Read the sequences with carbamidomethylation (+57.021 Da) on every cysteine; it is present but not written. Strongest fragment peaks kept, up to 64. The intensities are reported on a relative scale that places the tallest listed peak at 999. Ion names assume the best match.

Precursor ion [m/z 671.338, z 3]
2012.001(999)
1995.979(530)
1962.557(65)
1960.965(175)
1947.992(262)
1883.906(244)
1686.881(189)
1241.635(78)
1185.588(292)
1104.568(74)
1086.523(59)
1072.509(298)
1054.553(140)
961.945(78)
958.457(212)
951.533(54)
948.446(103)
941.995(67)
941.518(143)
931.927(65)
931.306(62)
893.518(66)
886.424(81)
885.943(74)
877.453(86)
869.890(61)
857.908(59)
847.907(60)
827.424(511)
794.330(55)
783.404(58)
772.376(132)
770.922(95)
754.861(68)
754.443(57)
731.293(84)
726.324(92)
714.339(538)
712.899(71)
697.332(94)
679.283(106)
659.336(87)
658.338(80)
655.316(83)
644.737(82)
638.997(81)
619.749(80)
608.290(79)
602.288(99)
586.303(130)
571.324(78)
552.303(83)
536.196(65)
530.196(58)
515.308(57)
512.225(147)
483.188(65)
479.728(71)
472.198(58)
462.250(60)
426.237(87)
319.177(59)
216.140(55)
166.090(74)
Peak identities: 2012.001 is parent, 714.339 is b6, 827.424 is b7, 1072.509 is y8, 1185.588 is y9, 1883.906 is y15, 958.457 is y7, 512.225 is internal VM(ox)QH, 1054.553 is b9, 772.376 is y6, 658.338 is y5, 479.728 is y7++, 462.250 is b8-NH3++
Hits:
- KNDIENILNWNVM(ox)QHK, probability 0.90
PTMs: oxidation on M13
Chemical formula: C87H138N26O27S
Intensity explained: 44%
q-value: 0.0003
From protein: Cytoplasmic aconitate hydratase (Aco1, P28271)
Residues: 57-72

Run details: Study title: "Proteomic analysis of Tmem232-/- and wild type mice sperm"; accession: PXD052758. Species of origin: Mus musculus. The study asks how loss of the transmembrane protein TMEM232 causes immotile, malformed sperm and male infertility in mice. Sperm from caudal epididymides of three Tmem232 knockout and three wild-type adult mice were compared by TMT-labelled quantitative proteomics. Conditions of this sample: material: sperm from caudal epididymis; time: 8 weeks old; multiplexed genotypes: Tmem232 knockout and wild type. Protease used: trypsin. Mass spectrometer used: timsTOF Pro. Where isotope peaks gave a fragment's charge, it was converted to its singly charged m/z.